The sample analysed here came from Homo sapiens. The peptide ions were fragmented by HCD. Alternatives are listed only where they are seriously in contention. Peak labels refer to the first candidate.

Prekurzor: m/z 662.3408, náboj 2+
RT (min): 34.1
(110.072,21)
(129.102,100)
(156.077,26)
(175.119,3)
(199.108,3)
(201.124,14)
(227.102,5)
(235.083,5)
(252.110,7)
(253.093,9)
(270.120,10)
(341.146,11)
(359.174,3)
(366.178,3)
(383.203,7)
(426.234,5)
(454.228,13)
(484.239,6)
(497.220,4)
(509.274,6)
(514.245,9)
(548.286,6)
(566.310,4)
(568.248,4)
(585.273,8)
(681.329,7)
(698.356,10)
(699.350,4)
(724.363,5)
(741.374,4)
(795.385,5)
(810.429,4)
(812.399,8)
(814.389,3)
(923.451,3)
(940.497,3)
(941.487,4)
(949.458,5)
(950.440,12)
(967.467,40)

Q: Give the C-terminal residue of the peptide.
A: The residue is histidine (H).

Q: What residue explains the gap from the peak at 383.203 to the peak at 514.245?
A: Gap of 131.042 observed, consistent with residue mass 131.040 for methionine (M).

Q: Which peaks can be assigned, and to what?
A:
967.467 → y8
156.077 → y1
110.072 → imm(H)
201.124 → a2
454.228 → PENI internal
950.440 → y8-NH3
341.146 → PEN internal
270.120 → y2
698.356 → PENIML internal
514.245 → y4
253.093 → y2-NH3
585.273 → PENIM internal
252.110 → y2-H2O
383.203 → y3
484.239 → y8++
548.286 → y9++
227.102 → PE internal
949.458 → y8-H2O
741.374 → y6
941.487 → b8
497.220 → y4-NH3
810.429 → b7
366.178 → y3-NH3
199.108 → PE-CO internal
359.174 → NIM internal

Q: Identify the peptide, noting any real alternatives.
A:
- DLKPENIMLNH (near certain)

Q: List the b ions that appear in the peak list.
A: b7 and b8.

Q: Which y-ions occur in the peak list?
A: y1, y2, y3, y4, y6, y8 and y9.